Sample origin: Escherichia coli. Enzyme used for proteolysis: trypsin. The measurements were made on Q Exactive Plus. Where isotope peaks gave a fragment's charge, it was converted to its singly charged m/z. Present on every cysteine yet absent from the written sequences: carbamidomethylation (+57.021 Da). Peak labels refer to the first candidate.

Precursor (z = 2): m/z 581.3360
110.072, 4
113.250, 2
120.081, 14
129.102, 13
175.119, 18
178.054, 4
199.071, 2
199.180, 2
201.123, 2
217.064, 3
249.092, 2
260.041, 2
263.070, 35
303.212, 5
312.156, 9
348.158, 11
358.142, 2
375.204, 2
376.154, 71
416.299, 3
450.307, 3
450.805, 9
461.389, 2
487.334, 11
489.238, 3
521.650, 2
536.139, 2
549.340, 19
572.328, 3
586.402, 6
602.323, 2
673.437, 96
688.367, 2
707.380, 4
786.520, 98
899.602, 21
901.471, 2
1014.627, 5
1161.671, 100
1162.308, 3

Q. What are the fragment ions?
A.
| m/z | ion |
|---|---|
| 175.119 | y1 |
| 303.212 | y2 |
| 416.299 | y3 |
| 487.334 | y4 |
| 586.402 | y5 |
| 673.437 | y6 |
| 786.520 | y7 |
| 899.602 | y8 |
| 450.307 | y8²⁺ |
| 1014.627 | y9 |
| 263.070 | b2 |
| 376.154 | b3 |
| 489.238 | b4 |
| 199.071 | b2-CH4SO |
| 312.156 | b3-CH4SO |
| 358.142 | b3-H2O |
| 348.158 | a3 |
| 549.340 | prec-CH4SO²⁺ |
| 572.328 | prec-H2O²⁺ |
| 1161.671 | prec |
| 201.123 | int(IS) |

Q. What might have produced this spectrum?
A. M[Oxidation]DIISVALKR (99%)

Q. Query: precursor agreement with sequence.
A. The deviation from the calculated m/z of 581.3366 is -1.1 ppm.

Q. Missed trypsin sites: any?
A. Uncut after K9; total 1.